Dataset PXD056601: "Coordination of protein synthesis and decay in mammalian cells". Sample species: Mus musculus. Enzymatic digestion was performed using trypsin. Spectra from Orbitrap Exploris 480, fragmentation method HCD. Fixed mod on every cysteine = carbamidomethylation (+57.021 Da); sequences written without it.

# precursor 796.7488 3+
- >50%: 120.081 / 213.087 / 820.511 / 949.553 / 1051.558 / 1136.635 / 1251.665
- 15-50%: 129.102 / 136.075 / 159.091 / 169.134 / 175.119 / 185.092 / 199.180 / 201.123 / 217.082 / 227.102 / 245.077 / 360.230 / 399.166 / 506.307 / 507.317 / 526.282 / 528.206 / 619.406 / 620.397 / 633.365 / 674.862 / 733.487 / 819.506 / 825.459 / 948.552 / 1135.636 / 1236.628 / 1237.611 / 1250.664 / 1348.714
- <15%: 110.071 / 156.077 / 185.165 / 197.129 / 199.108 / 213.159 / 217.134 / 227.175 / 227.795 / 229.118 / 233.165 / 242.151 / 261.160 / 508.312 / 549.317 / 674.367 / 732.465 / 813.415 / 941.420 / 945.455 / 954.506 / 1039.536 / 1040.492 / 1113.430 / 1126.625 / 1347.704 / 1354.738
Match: SPGGPGGGASYSVRPSGRYPVARR (unlikely, 25%) or other (likely, 75%)
Neutral mass: 2387.225 Da
Matched peaks:
- 175.119: y1
- 185.092: b2
- 136.075: imm(Y)